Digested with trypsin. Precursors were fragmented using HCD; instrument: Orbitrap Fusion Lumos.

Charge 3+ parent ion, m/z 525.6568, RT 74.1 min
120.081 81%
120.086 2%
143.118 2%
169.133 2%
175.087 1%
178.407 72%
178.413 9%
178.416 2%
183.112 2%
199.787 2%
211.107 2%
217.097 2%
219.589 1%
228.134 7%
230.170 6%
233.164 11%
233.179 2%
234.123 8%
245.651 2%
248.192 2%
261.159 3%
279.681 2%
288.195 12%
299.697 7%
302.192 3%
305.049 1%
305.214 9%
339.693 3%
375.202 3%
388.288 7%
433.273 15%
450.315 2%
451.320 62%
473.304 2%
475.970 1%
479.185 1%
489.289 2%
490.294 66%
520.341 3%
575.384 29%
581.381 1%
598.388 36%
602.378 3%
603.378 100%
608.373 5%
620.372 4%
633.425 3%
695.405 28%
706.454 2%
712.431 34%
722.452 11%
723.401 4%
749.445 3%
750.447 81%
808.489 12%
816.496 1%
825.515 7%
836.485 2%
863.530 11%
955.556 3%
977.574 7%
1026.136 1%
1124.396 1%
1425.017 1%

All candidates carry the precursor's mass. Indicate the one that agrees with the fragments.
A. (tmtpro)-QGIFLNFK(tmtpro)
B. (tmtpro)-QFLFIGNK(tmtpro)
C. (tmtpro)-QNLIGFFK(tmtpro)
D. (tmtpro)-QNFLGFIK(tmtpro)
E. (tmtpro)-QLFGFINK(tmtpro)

Answer: A
The b and y ion matches total 11 for A, 2 for B, 5 for C, 2 for D and 4 for E.

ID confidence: secure
Peaks accounted for:
451.32: y1
598.39: y2
299.70: y2 2+
712.43: y3
825.52: y4
433.27: b1
490.29: b2
603.38: b3
750.45: b4
863.53: b5
977.57: b6
695.41: y3-NH3
808.49: y4-NH3
955.56: y5-NH3
575.38: a3
722.45: a4
228.13: internal LN
233.16: internal IF-CO
261.16: internal IF
375.20: internal FLN
120.08: F immonium
305.21: cleaved tag